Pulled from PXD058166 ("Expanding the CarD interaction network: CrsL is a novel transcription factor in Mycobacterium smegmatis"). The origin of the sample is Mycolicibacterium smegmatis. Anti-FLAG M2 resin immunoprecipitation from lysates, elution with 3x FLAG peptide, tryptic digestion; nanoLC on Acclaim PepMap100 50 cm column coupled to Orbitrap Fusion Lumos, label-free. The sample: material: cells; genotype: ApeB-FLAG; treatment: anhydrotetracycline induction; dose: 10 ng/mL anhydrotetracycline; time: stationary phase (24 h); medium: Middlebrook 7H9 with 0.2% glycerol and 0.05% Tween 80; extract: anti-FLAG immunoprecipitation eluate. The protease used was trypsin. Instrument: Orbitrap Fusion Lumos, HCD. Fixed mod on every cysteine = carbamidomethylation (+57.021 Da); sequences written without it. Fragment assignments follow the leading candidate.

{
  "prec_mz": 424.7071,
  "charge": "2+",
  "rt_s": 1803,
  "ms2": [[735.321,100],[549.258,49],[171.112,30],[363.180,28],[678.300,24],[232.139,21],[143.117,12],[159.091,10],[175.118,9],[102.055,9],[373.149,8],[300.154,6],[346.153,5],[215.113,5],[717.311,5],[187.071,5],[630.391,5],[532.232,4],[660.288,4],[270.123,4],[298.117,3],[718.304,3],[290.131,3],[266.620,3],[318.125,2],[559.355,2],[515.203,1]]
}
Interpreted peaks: y1 +R = 175.12 | y2 +G = 232.14 | y3 +M = 363.18 | y4 +W = 549.26 | y5 +E = 678.30 | y6 +G = 735.32 | b2 +IG = 171.11 | b3 +E = 300.15 | y2-NH3 = 215.11 | y3-NH3 = 346.15 | y4-NH3 = 532.23 | y4-NH3 2+ = 266.62 | y5-H2O = 660.29 | y6-H2O = 717.31 | a2 = 143.12 | internal-GE = 187.07 | internal-WM-CO = 290.13 | internal-WM = 318.13 | internal-GEW = 373.15 | imm. E = 102.06 | imm. W = 159.09
Proposed peptide: IGEWMGR
Probability correct: 0.99
Runners-up: -
Modified residues: none; Calculated monoisotopic mass: 847.4011 Da; Precursor mass error: -1.7 ppm; Intensity explained: 95%; Backbone bonds with an ion: 6 of 6; Residues whose order the peaks leave open: none